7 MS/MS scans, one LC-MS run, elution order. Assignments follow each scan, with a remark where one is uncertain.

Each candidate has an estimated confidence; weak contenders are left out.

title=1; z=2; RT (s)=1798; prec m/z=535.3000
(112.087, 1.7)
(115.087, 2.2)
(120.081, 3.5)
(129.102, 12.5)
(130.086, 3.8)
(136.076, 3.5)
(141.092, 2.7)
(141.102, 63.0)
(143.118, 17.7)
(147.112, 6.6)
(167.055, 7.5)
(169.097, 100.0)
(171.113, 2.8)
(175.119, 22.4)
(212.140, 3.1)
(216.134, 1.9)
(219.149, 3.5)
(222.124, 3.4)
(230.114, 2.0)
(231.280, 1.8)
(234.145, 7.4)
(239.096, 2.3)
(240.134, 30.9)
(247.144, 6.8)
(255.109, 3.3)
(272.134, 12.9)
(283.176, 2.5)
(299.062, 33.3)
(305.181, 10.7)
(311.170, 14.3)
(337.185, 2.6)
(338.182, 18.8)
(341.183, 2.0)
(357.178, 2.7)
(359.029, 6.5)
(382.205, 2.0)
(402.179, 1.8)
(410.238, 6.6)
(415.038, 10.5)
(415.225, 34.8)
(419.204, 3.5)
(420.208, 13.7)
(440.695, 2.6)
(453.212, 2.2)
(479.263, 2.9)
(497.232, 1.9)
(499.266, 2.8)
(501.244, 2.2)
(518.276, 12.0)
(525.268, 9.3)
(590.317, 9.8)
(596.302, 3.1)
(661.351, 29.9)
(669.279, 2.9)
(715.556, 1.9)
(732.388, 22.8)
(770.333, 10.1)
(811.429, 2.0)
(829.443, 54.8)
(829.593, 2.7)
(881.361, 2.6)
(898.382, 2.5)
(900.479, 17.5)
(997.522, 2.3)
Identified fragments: nothing assigned
Proposed sequence: not identified

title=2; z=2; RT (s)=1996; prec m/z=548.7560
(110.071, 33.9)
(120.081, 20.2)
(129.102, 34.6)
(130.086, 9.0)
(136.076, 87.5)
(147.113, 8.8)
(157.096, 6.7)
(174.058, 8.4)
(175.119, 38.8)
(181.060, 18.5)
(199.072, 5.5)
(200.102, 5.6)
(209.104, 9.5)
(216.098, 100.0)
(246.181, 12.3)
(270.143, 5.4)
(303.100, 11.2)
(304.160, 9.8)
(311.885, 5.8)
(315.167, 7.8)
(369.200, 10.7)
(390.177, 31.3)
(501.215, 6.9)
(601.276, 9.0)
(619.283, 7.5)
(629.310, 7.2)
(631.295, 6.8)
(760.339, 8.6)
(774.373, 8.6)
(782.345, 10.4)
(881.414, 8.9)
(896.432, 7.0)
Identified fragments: nothing assigned
Proposed sequence: unassigned

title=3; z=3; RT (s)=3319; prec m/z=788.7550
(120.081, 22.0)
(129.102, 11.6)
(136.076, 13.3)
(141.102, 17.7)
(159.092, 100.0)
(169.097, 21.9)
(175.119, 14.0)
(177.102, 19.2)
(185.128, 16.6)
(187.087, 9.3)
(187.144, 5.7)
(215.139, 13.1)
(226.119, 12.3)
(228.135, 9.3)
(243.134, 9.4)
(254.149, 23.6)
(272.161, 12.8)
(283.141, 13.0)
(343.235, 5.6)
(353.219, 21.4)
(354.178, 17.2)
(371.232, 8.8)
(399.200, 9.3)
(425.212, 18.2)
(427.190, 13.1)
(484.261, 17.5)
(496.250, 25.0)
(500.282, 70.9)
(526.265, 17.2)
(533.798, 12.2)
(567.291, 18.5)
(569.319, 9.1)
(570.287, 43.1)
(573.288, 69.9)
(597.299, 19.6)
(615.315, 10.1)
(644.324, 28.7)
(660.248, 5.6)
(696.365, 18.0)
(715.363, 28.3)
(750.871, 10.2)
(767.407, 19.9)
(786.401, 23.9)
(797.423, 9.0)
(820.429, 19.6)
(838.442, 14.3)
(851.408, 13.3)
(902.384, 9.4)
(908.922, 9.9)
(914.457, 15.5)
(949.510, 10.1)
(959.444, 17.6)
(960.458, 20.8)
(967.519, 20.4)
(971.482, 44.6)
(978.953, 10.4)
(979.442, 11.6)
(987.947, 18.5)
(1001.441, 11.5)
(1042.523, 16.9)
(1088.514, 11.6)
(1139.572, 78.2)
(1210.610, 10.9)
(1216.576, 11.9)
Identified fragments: nothing assigned
Proposed sequence: unknown

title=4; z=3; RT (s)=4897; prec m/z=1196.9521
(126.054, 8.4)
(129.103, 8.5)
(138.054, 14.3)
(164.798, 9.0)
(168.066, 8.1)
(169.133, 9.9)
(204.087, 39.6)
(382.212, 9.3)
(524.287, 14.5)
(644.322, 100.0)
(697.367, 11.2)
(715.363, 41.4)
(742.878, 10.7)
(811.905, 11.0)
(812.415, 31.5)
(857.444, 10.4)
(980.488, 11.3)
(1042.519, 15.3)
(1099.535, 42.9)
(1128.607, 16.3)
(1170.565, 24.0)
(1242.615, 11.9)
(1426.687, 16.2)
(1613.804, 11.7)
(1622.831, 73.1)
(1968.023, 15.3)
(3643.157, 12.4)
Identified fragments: nothing assigned
Proposed sequence: unassigned

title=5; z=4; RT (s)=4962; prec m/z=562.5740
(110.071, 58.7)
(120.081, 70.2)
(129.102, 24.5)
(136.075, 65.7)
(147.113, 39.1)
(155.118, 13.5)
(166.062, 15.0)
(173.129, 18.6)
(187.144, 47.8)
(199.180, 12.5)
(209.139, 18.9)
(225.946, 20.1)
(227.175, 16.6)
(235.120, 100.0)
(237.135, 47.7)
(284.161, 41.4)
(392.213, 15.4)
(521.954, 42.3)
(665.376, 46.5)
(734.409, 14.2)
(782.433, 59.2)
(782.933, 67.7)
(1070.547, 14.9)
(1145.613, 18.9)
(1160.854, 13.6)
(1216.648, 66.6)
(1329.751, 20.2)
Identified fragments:
110.071,immonium H
129.102,y1-H2O
147.113,y1
173.129,a2
199.180,int. LL-CO
227.175,int. LL
235.120,int. PH
284.161,b3-H2O
521.954,y14 3+
665.376,y12 2+
782.433,y14 2+
782.933,y14 2+ iso1
1145.613,y10
1216.648,y11
1329.751,y12
Proposed sequence: LSTLLGVPHIATGDLVRDELK - good, 90%

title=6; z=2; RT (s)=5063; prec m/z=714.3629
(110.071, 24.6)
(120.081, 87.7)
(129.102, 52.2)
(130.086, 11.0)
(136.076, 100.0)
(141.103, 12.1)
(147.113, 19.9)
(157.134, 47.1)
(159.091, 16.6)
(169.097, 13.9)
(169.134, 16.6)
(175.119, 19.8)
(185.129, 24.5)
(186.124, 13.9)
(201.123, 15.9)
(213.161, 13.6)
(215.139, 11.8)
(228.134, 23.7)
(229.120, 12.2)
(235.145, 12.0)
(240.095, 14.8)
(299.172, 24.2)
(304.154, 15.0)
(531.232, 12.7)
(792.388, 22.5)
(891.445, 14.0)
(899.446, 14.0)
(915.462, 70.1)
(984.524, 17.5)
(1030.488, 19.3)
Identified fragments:
129.102,y1-H2O
130.086,y1-NH3
147.113,y1
157.134,a2
159.091,immonium W
185.129,b2
186.124,y2-H2O
299.172,b3
915.462,y8
1030.488,y9
Proposed sequence: ALNVDPEDWLAGK - good, 90%

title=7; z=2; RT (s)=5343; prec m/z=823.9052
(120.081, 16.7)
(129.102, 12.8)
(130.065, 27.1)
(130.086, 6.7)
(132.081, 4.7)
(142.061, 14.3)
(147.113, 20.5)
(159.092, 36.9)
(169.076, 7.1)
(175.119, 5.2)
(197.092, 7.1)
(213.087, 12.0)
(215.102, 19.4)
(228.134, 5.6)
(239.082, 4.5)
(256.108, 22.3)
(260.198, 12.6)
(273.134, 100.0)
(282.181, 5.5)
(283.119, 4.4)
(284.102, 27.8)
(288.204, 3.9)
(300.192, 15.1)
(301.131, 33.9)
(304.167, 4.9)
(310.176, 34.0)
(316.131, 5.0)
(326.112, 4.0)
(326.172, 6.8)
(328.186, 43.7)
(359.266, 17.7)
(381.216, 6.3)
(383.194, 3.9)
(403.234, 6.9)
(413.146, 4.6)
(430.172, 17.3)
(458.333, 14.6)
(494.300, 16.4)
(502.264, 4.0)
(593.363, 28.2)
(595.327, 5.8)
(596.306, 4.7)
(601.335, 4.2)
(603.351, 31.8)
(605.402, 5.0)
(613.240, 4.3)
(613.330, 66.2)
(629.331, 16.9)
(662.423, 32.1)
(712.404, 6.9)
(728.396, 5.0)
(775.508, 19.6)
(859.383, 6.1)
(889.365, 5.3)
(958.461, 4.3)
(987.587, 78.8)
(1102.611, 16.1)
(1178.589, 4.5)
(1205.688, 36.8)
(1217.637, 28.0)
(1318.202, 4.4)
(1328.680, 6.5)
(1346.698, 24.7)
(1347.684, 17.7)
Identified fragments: nothing assigned
Proposed sequence: unknown

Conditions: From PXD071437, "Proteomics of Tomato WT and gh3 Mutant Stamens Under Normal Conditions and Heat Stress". Source organism: Solanum lycopersicum. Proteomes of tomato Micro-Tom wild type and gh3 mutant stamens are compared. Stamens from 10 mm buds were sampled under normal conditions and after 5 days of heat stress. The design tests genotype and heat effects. Experimental condition: strain: Micro-Tom; material: stamens from 10 mm floral buds. The peptides come from proteins digested with trypsin. Instrument: Q Exactive.